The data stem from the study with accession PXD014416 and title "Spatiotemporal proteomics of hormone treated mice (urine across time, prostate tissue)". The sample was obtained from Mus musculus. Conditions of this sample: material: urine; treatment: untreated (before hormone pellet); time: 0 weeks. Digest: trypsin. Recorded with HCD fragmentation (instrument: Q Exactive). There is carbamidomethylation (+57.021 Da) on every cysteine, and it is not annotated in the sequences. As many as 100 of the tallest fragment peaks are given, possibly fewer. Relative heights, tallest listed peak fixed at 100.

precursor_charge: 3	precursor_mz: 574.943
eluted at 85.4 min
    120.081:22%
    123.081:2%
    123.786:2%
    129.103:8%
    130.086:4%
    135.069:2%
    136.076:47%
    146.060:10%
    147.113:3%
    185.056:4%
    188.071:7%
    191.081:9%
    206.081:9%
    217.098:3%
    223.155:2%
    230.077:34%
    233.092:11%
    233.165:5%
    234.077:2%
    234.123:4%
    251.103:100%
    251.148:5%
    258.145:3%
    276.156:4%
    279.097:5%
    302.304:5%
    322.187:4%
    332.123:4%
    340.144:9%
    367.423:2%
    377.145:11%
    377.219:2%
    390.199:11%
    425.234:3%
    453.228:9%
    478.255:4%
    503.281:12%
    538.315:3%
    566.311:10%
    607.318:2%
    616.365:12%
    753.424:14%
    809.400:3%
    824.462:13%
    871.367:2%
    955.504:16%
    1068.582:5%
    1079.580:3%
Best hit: DYDNFLMAHLINEK 99%
Mods: none; Calculated mass: 1721.8083 Da; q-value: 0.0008; Neutral mass: 1721.807 Da; Termini: one end was not made by the enzyme; Order not fixed by the main ion series: D1-Y2, D3-F5
Assignments: 120.081 is Imm-F | 129.103 is y1-H2O | 130.086 is y1-NH3 | 136.076 is Imm-Y | 147.113 is y1 | 223.155 is int(HL-CO) | 230.077 is int(DN) | 251.103 is a2 | 251.148 is int(HL) | 258.145 is y2-H2O | 276.156 is y2 | 279.097 is b2 | 322.187 is int(AHL) | 340.144 is int(MAH) | 377.145 is int(DNF) | 377.219 is y6 2+ | 390.199 is y3 | 453.228 is int(LMAH) | 478.255 is y8 2+ | 503.281 is y4 | 616.365 is y5 | 753.424 is y6 | 824.462 is y7 | 955.504 is y8 | 1068.582 is y9